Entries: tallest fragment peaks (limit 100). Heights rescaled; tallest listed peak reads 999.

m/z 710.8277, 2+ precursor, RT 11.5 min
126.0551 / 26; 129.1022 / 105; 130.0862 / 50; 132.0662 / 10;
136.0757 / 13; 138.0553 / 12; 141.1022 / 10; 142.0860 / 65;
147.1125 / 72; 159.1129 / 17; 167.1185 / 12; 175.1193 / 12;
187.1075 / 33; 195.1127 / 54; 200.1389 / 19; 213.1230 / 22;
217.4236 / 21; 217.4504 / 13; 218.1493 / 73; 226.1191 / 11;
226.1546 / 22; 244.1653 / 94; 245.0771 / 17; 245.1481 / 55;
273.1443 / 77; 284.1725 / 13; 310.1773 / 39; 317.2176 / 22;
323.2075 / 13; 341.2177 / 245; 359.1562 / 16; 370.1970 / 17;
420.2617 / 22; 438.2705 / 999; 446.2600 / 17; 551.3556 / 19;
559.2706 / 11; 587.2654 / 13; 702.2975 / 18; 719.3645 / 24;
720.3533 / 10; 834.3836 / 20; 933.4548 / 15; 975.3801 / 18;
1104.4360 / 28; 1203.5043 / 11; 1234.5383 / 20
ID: K[Carboxymethyl]GDEVDGTDEVAK
Posterior probability: 0.75
Lower-ranked matches: nothing close
Observed mass: 1419.641 Da
Assigned peaks: y1 at 147.1125, y2 at 218.1493, y3 at 317.2176, y4 at 446.2600, y7 at 719.3645, y8 at 834.3836, y9 at 933.4548, y12 at 1234.5383, b3 at 359.1562, b5 at 587.2654, b6 at 702.2975, b9 at 975.3801, b10 at 1104.4360, b11 at 1203.5043, y1-H2O at 129.1022, y1-NH3 at 130.0862, y2-H2O at 200.1389, b2-H2O at 226.1191, a1 at 159.1129, a5 at 559.2706

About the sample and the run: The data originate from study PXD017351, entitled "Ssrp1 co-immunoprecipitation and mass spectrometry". Sample species: Mus musculus. Experimental condition: strain: E14 embryonic stem cells; material: cells; treatment: control: 3HA tag only (empty pCAG-3HA); extract: anti-HA immunoprecipitation. enzyme=trypsin. Recorded with HCD fragmentation (instrument: Q Exactive).